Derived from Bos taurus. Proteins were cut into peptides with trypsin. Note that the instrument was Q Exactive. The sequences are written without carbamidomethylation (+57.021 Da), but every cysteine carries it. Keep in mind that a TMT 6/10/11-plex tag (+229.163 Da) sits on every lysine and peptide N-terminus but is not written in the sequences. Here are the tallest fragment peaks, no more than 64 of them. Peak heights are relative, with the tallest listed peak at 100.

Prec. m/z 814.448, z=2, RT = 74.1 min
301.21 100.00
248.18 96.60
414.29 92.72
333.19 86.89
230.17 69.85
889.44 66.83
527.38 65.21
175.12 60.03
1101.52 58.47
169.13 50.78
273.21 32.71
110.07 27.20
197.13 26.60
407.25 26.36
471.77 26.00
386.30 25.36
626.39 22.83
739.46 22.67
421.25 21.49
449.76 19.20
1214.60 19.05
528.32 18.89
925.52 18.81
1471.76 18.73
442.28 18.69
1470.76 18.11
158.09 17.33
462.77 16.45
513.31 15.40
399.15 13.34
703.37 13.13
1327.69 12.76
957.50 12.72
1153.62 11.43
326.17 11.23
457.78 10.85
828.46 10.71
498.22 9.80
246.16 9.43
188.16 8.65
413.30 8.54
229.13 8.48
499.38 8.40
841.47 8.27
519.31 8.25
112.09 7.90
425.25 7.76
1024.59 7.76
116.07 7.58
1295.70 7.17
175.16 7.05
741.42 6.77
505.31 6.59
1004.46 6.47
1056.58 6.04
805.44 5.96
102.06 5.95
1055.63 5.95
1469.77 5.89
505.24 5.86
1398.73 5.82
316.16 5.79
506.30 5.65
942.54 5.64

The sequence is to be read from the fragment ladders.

Precursor (2+) at m/z 814.448: neutral mass 1626.881 Da.

y ladder as read from the C-terminus, with water plus a proton (19.018) as the base:
y1 175.12: +156.10 = R
y2 246.16: +71.04 = A
y3 333.19: +87.03 = S
y5 505.24: +172.05 = perhaps D + G (order unknown)
y7 703.37: +198.13 = tentatively V + V
y? 889.44: +186.07 = perhaps W, or A + D, or E + G (order unknown)
y? 1004.46: +115.02 = D
y? 1101.52: +97.06 = P
y? 1214.60: +113.08 = L/I
y? 1327.69: +113.09 = L/I
Last y ion to whole peptide (MH+): 300.20 = A with the terminal +229.16

b ladder from the N-terminus, baseline proton = 1.007:
b1 301.21: +300.20 = A with the terminal +229.16
b2 414.29: +113.08 = L/I
b3 527.38: +113.09 = L/I
b5 739.46: +212.08 = perhaps D + P (order unknown)
b? 925.52: +186.06 = perhaps W, or A + D, or E + G (order unknown)
b? 1024.59: +99.07 = V
b? 1295.70: +271.11 = perhaps D + R (order unknown)
Between the last b ion and the whole peptide (MH+ - H2O): 314.18 = unidentified residues

Given the precursor mass, the b ion at 1024.59 and the y ion at 505.24 break bonds that are 99.07 apart: V

Together the steps give ALLPD[186.06 Da]VV[172.05 Da]SAR, with each open stretch written as its mass. Each L may be isoleucine.

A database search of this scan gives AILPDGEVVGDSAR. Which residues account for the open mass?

GE accounts for the 186.06 gap (calc. 186.064).
GD accounts for the 172.05 gap (calc. 172.048).
The whole peptide comes to 1626.878 Da, against 1626.881 measured.

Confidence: 0.99
Annotated peaks:
m/z 102.06: immonium E
m/z 112.09: immonium R-NH3
m/z 158.09: y_1-NH3
m/z 175.12: y_1
m/z 229.13: y_2-NH3
m/z 230.17: cleaved tag
m/z 246.16: y_2
m/z 273.21: a_1
m/z 301.21: b_1
m/z 316.16: y_3-NH3
m/z 326.17: int(LPD)
m/z 333.19: y_3
m/z 386.30: a_2
m/z 399.15: int(PDGE)
m/z 414.29: b_2
m/z 498.22: int(PDGEV)
m/z 499.38: a_3
m/z 505.24: y_5
m/z 527.38: b_3
m/z 703.37: y_7
m/z 739.46: b_5
m/z 805.44: parent-H2O++
m/z 889.44: y_9
m/z 925.52: b_7
m/z 1004.46: y_10
m/z 1024.59: b_8
m/z 1101.52: y_11
m/z 1214.60: y_12
m/z 1295.70: b_11
m/z 1327.69: y_13